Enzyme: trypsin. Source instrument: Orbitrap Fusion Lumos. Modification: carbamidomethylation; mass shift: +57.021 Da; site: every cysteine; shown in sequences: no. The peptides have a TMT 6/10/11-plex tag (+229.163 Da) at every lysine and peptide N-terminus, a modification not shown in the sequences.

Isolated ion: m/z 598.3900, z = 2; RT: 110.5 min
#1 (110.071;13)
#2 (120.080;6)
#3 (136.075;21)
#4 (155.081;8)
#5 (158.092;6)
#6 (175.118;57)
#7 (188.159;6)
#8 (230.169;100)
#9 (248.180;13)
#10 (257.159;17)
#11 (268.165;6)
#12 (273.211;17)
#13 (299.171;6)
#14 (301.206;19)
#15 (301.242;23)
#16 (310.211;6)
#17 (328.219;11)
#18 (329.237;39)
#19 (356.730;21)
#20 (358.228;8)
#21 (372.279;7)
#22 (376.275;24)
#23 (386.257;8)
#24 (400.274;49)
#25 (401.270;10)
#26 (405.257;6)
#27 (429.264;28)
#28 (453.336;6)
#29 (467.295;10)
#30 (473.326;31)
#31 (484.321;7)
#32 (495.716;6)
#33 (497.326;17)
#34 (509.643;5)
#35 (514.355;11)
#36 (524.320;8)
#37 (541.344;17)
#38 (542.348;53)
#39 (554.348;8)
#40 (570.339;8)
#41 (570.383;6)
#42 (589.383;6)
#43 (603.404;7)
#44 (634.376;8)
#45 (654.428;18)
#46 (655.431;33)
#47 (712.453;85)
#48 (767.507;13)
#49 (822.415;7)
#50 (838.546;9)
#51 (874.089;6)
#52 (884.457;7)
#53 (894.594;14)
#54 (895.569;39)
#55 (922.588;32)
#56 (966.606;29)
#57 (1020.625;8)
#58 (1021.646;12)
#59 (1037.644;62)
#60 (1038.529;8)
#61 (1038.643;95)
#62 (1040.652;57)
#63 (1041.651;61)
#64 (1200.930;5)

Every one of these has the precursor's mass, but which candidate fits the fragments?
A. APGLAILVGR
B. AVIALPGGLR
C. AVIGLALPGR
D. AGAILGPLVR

Candidate D: AGAILGPLVR. Count of matched b and y ions: 4 for A, 5 for B, 7 for C and 14 for D.

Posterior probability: 99%
Peak identities: y1-17 158.09 | y1 175.12 | tag ion 230.17 | y2-17 257.16 | int(LGP) 268.17 | a1 273.21 | b1 301.21 | int(PLV) 310.21 | b2 358.23 | a3 401.27 | b3 429.26 | y4-17 467.30 | y4 484.32 | a4 514.36 | y5-17 524.32 | y5 541.34 | b4 542.35 | p-18(2+) 589.38 | y6 654.43 | b5 655.43 | b6 712.45 | y7 767.51 | y8 838.55 | a8 894.59 | y9 895.57 | b8 922.59